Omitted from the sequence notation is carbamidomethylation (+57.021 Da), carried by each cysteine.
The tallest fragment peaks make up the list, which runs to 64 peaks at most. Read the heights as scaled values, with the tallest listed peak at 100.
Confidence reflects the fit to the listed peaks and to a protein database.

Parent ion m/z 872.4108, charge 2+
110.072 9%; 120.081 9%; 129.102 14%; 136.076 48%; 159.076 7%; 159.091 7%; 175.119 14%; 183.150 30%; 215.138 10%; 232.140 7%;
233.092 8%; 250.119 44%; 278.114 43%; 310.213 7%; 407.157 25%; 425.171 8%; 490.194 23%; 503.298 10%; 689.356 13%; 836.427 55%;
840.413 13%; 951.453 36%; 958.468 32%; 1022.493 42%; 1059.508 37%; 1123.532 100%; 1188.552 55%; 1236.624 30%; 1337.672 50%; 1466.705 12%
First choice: NYETITADFGESAIGR, probability 99%
Formula: C75H114N20O28
Precursor error: -2.3 ppm
Intensity explained: 72%
Bond coverage: 11 of 15
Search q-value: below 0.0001
Precursor neutral mass: 1742.807 Da
Labelled peaks:
110.072 9% "n/a"; 120.081 9% "imm F"; 129.102 14% "n/a"; 136.076 48% "imm Y"; 159.076 7% "internal SA"; 159.091 7% "n/a"; 175.119 14% "y1"; 183.150 30% "n/a"; 215.138 10% "internal TI"; 232.140 7% "y2";
233.092 8% "n/a"; 250.119 44% "a2"; 278.114 43% "b2"; 310.213 7% "n/a"; 407.157 25% "b3"; 425.171 8% "n/a"; 490.194 23% "b4-H2O"; 503.298 10% "y5"; 689.356 13% "y7"; 836.427 55% "y8";
840.413 13% "n/a"; 951.453 36% "y9"; 958.468 32% "n/a"; 1022.493 42% "y10"; 1059.508 37% "n/a"; 1123.532 100% "y11"; 1188.552 55% "n/a"; 1236.624 30% "y12"; 1337.672 50% "y13"; 1466.705 12% "y14"

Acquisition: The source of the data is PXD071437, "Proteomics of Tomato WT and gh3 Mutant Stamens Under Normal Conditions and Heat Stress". Sample from Solanum lycopersicum. The sample: strain: Micro-Tom; material: stamens from 10 mm floral buds. Digestion of the proteins employed trypsin. The peptides were measured on Q Exactive.